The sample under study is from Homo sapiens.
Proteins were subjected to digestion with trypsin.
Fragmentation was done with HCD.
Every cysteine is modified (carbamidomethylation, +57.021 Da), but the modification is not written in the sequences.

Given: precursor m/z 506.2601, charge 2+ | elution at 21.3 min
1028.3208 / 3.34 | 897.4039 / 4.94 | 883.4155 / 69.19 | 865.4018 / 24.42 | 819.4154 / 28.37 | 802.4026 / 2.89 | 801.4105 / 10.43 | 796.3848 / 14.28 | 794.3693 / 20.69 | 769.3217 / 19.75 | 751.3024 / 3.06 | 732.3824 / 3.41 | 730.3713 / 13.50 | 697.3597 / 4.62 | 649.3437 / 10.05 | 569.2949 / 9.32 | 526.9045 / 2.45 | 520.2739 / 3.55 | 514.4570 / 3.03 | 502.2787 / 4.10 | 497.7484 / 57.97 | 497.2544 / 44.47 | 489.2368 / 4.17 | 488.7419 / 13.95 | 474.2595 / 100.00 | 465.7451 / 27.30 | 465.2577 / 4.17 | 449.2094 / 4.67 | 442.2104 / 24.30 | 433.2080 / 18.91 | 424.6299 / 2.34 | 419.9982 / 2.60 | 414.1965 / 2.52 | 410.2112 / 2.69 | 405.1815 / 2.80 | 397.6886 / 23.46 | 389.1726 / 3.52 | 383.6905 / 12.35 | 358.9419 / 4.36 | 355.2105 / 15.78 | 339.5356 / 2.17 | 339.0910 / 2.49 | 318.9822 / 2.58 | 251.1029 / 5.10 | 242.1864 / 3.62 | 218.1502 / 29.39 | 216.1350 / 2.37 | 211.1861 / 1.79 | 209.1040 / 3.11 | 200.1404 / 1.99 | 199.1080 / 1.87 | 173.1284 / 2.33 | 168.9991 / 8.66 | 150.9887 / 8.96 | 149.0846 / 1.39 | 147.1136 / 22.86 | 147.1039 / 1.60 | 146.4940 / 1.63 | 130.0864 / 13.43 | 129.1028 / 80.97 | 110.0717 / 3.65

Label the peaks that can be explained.
y1 +K at 147.1136, y2 +A at 218.1502, y3 +H at 355.2105, y4 +F at 502.2787, y5 +F at 649.3437, y6 +M[Oxidation] at 796.3848, y7 +S at 883.4155, y7++ at 442.2104, b2 +KS at 216.1350, b6 at 794.3693, b6++ at 397.6886, b7 +A at 865.4018, b7++ at 433.2080, y1-H2O at 129.1028, y1-NH3 at 130.0864, y2-H2O at 200.1404, y6-CH4SO at 732.3824, y7-CH4SO at 819.4154, y7-CH4SO++ at 410.2112, b2-NH3 at 199.1080, b6-CH4SO at 730.3713, b6-NH3++ at 389.1726, b7-CH4SO at 801.4105, prec-CH4SO++ at 474.2595, prec-H2O++ at 497.2544, prec-NH3++ at 497.7484, internal HA at 209.1040, immonium H at 110.0717

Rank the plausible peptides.
KSM[Oxidation]FFHAK (99%)

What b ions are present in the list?
b2, b6 and b7.

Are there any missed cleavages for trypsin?
1, after K1.

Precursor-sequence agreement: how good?
Expected m/z 506.2577; deviation +4.8 ppm.